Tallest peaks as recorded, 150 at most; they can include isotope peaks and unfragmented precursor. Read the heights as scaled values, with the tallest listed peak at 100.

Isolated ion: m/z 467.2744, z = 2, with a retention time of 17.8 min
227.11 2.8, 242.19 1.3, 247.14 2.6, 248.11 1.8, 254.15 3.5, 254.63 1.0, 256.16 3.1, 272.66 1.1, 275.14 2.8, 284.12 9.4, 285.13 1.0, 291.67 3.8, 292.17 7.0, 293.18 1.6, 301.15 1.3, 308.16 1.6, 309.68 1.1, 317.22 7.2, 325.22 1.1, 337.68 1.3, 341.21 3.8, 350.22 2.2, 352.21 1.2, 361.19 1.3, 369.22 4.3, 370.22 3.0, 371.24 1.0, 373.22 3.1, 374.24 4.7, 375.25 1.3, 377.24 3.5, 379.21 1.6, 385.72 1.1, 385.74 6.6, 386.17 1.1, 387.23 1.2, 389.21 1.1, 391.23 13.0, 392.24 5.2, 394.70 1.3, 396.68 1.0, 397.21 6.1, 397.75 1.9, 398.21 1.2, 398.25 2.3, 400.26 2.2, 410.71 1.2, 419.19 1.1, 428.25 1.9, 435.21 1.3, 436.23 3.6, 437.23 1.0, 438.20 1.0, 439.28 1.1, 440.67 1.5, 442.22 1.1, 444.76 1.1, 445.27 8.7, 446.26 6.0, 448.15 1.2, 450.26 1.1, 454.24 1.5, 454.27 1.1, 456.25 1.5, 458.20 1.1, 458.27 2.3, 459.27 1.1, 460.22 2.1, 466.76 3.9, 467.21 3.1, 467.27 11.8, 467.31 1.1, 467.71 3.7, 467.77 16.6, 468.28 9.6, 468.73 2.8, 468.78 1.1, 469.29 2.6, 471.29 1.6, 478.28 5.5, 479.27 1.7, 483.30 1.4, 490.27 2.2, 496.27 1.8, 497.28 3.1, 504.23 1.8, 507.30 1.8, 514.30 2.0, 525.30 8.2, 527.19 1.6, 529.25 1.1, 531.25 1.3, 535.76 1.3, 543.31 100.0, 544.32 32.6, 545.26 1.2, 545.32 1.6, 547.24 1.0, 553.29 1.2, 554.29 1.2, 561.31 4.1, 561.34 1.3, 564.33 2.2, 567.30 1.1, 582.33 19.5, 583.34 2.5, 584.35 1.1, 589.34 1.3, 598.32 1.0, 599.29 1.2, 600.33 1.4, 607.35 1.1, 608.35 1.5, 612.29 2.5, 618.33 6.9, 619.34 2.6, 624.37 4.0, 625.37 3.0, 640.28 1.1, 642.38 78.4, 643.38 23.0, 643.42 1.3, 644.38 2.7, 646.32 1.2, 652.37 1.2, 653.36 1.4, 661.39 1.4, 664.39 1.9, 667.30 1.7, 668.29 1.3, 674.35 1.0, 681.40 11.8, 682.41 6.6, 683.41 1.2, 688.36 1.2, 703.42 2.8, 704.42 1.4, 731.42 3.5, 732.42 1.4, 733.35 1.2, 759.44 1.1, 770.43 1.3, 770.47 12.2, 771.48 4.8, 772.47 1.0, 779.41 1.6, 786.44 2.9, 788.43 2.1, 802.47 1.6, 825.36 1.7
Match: YKVPEGLK
Assignment confidence: very high, 99%
Runners-up: none found
Modified residues: none
Chemical formula: C44H72N10O12
Calculated mass: 932.5331 Da
Precursor error: +1.2 ppm
Cleavages seen: 6 of 7
Peak annotations:
- b2-NH3, 275.14
- PEG internal, 284.12
- PEG internal iso1, 285.13
- b2, 292.17
- y3, 317.22
- KVP internal, 325.22
- b6 2+, 337.68
- b3-H2O, 373.22
- y7 2+, 385.74
- b3, 391.23
- b3 iso1, 392.24
- PEGL internal, 397.21
- PEGL internal iso1, 398.21
- y4-H2O, 428.25
- y4, 446.26
- p-H2O 2+, 458.27
- y5-H2O, 525.30
- y5, 543.31
- y5 iso1, 544.32
- y5 iso2, 545.32
- y6-H2O, 624.37
- y6, 642.38
- y6 iso1, 643.38
- y6 iso2, 644.38
- b6, 674.35
- y7, 770.47
- y7 iso1, 771.48

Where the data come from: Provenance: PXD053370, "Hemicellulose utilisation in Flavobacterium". The analysed material came from Flavobacterium sp. F52. Conditions of this sample: material: whole cells; medium: minimal A medium with glucose. Enzymatic digestion was performed using trypsin. Acquisition was done on Orbitrap Fusion.